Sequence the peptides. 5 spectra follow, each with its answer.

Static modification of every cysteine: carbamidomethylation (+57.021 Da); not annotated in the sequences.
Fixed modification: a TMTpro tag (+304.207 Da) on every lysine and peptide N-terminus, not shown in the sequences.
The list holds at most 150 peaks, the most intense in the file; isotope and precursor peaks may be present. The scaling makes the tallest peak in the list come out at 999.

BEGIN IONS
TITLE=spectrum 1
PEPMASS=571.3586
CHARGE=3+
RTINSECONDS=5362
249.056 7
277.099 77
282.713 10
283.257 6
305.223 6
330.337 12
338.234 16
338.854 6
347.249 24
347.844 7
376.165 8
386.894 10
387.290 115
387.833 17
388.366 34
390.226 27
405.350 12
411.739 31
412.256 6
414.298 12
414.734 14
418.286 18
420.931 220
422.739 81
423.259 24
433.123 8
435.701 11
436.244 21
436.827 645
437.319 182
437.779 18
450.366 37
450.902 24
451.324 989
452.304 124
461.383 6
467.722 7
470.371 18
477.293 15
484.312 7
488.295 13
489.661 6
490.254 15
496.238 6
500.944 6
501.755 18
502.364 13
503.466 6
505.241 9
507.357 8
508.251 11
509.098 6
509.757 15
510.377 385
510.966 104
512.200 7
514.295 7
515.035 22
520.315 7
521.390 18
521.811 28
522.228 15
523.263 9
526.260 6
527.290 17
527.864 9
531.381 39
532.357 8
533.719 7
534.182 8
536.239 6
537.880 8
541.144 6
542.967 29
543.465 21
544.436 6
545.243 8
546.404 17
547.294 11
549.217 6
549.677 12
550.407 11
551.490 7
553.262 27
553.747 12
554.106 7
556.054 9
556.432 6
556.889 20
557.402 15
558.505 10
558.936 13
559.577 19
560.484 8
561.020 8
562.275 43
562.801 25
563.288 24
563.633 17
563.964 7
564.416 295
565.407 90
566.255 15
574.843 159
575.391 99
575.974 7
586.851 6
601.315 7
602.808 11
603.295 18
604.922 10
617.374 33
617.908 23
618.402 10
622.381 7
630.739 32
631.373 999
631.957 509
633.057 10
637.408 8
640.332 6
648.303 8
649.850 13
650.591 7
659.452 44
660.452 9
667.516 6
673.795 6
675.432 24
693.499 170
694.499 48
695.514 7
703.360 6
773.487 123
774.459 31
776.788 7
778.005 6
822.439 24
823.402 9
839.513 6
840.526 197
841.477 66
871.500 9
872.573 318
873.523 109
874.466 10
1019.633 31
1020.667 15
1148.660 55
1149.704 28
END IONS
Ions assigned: {"451.324": "y1", "564.416": "y2", "282.713": "y2(2+)", "840.526": "y4", "418.286": "b1", "531.381": "b2", "659.452": "b3", "773.487": "b4", "872.573": "b5", "1019.633": "b6", "1148.660": "b7", "546.404": "y2-H2O", "675.432": "y3-H2O", "338.234": "y3-H2O(2+)", "412.256": "y4-NH3(2+)", "305.223": "cleaved tag", "660.452": "b3 iso1"}
Likeliest peptide: LIQNVFEIK [firm]
Protein: Exocyst complex component 5 (EXOC5, O00471); Protein positions: 275-283

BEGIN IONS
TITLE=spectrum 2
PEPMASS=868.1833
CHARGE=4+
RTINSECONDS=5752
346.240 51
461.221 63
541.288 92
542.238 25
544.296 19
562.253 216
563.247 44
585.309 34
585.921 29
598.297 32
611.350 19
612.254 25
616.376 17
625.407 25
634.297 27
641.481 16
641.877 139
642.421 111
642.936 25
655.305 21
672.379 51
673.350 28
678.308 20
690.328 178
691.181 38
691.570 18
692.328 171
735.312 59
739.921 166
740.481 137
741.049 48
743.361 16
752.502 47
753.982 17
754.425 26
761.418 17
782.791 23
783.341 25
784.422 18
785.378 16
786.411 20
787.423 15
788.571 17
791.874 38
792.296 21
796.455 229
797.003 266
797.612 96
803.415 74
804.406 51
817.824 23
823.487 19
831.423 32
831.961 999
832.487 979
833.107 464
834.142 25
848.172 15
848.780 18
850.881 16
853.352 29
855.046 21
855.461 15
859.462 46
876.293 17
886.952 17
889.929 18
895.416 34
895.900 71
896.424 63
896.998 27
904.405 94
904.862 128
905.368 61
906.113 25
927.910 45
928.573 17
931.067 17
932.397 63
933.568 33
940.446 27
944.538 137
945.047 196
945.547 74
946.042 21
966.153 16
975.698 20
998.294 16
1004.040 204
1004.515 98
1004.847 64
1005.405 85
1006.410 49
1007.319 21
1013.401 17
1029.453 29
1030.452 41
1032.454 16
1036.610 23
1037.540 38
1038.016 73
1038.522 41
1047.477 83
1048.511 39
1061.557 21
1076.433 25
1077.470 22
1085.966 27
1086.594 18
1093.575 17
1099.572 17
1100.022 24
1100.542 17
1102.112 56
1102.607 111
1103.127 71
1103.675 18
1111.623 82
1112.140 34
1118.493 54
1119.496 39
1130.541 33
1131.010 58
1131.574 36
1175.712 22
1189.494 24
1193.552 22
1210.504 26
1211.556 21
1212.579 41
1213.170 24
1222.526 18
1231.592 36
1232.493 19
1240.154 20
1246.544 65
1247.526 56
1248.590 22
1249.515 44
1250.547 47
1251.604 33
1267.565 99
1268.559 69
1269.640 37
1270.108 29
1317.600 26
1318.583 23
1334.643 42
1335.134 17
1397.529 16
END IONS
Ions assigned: {"461.221": "y4", "562.253": "y5", "690.328": "y6", "803.415": "y7", "1047.477": "y9", "1210.504": "y10", "1267.565": "y11", "634.297": "y11(2+)", "791.874": "y13(2+)", "904.405": "y15(2+)", "585.309": "b8(2+)", "641.877": "b9(2+)", "739.921": "b11(2+)", "796.455": "b12(2+)", "831.961": "b13(2+)", "944.538": "b15(2+)", "1037.540": "b16(2+)", "1102.112": "b17(2+)", "1269.640": "b20(2+)", "785.378": "y7-H2O", "786.411": "y7-NH3", "1029.453": "y9-H2O", "1030.452": "y9-NH3", "1193.552": "y10-NH3", "1249.515": "y11-H2O", "1250.547": "y11-NH3", "783.341": "y13-NH3(2+)", "895.416": "y15-H2O(2+)", "895.900": "y15-NH3(2+)", "1085.966": "y19-NH3(2+)", "1093.575": "b17-NH3(2+)", "563.247": "y5 iso1", "787.423": "y7-NH3 iso1", "804.406": "y7 iso1", "945.047": "b15(2+) iso1", "945.547": "b15(2+) iso2", "946.042": "b15(2+) iso3", "1102.607": "b17(2+) iso1", "1103.127": "b17(2+) iso2", "1268.559": "y11 iso1"}
Likeliest peptide: ELDALGHELPVLAPQWEGYDELQTDGNR [firm]
Protein: BH3-interacting domain death agonist (BID, P55957); Protein positions: 36-63

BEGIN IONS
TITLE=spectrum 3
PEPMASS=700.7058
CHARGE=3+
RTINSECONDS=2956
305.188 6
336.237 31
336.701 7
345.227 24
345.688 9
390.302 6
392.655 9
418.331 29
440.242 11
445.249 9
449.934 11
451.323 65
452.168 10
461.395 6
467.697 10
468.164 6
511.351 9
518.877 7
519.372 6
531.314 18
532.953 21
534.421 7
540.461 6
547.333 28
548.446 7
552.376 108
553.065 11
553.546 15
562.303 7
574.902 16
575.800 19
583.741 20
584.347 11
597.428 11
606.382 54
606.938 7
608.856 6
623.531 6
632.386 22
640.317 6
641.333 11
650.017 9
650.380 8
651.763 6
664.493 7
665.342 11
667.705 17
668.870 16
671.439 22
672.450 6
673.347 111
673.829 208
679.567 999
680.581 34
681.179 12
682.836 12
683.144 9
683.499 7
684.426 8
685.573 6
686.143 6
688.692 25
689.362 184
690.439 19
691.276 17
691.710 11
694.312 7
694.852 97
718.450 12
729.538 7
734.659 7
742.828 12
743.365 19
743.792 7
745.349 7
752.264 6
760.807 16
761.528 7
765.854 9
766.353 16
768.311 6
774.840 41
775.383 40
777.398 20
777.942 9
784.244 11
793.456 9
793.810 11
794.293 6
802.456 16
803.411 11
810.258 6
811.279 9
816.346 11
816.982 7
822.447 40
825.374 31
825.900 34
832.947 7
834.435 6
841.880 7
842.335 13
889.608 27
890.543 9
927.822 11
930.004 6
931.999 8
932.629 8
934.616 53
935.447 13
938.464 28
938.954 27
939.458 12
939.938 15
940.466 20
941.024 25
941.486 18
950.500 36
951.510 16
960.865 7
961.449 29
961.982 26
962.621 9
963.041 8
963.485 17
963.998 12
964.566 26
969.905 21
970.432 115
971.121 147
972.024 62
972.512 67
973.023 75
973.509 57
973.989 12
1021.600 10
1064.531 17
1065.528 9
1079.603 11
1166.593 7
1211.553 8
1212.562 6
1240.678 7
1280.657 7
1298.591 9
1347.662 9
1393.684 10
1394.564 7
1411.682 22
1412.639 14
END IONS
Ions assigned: {"451.323": "y1", "552.376": "y2", "345.227": "y3(2+)", "575.800": "y7(2+)", "777.398": "y11(2+)", "547.333": "b2", "822.447": "b5", "950.500": "b6", "1064.531": "b7", "1211.553": "b8", "1298.591": "b9", "1411.682": "b10", "825.374": "b12(2+)", "671.439": "y3-H2O", "336.701": "y3-NH3(2+)", "1393.684": "b10-H2O", "765.854": "b11-H2O(2+)", "766.353": "b11-NH3(2+)", "390.302": "a1", "606.382": "a3", "672.450": "y3-H2O iso1", "951.510": "b6 iso1", "1065.528": "b7 iso1", "1212.562": "b8 iso1"}
Likeliest peptide: LESGMQNM[+15.9949]SIHTK [good]
Protein: Keratin, type II cytoskeletal 8 (KRT8, P05787); Protein positions: 402-414

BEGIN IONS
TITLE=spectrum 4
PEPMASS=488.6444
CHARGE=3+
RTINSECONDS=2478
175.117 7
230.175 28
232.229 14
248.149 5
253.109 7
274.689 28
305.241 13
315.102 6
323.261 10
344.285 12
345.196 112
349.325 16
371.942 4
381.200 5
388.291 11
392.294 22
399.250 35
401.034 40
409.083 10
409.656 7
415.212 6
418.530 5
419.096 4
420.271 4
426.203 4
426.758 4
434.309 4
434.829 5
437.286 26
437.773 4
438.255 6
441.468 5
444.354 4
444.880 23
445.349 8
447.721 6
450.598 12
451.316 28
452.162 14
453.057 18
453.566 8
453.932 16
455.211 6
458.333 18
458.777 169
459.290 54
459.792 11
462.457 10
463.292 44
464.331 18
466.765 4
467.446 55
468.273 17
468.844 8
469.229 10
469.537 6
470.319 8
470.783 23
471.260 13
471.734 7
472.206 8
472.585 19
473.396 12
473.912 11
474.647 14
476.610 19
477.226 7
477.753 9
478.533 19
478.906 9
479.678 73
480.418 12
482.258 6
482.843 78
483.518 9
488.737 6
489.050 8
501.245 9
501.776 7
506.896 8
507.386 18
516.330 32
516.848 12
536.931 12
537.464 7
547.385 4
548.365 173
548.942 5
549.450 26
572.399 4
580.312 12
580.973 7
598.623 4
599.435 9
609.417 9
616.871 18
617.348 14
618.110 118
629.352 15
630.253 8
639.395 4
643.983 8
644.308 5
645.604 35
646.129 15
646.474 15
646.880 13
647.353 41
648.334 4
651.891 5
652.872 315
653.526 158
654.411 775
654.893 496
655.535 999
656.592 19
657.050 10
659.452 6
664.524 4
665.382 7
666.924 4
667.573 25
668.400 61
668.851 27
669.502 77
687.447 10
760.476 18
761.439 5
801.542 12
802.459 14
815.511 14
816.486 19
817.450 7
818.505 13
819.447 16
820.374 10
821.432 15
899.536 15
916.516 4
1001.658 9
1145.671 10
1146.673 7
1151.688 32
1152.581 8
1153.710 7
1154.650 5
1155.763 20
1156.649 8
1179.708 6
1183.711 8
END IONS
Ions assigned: {"451.316": "y1", "548.365": "y2", "274.689": "y2(2+)", "1001.658": "y6", "463.292": "b2", "647.353": "b4", "760.476": "b5", "916.516": "b6", "458.777": "b6(2+)", "687.447": "y3-NH3", "629.352": "b4-H2O", "899.536": "b6-NH3"}
Likeliest peptide: SAPSLRPK [good]
Protein: Collagen alpha-2(I) chain (COL1A2, P08123); Protein positions: 1124-1131

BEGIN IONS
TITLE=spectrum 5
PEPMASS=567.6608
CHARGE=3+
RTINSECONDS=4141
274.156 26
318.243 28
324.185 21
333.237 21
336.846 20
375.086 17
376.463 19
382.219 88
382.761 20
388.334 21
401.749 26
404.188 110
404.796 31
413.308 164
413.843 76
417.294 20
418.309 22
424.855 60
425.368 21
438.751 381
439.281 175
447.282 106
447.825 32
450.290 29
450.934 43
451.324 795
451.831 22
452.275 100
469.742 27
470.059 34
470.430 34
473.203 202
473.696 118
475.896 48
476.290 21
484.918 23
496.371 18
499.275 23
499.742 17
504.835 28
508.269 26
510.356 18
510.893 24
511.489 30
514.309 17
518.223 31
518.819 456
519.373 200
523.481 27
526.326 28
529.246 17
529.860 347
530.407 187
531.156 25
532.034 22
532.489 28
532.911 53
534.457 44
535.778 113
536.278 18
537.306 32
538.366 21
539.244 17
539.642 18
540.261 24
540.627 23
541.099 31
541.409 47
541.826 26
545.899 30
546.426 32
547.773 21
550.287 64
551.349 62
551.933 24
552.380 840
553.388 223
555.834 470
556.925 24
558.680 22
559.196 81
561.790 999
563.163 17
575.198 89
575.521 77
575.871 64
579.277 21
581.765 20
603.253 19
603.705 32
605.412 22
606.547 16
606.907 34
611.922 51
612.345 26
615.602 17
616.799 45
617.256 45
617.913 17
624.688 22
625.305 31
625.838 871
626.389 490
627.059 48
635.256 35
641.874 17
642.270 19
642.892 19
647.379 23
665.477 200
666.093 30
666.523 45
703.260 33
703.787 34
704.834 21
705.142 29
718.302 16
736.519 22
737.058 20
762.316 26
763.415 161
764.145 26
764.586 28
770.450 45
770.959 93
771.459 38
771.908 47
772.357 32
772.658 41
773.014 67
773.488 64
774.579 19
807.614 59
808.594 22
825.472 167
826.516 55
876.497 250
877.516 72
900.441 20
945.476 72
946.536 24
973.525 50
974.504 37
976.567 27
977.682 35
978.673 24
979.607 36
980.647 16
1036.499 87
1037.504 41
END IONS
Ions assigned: {"451.324": "y1", "552.380": "y2", "665.477": "y3", "333.237": "y3(2+)", "825.472": "y4", "418.309": "b1", "763.415": "b4", "876.497": "b5", "1036.499": "b6", "553.388": "y2 iso1", "1037.504": "b6 iso1"}
Likeliest peptide: LGCQICLTK [firm]
Protein: Adrenodoxin, mitochondrial (FDX1, P10109); Protein positions: 150-158

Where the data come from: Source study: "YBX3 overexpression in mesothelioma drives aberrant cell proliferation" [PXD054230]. Organism(s): Homo sapiens. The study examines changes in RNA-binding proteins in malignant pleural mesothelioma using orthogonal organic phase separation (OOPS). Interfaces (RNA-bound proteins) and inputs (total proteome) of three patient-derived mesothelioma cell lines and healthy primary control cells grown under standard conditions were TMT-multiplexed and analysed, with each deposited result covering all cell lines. Recorded for this sample: material: cultured cells; mixed conditions: mesothelioma patient-derived cell lines 7T, 8T, 13T and healthy primary control cells. Protease used: trypsin. Spectra were recorded on Orbitrap Fusion Lumos using CID fragmentation.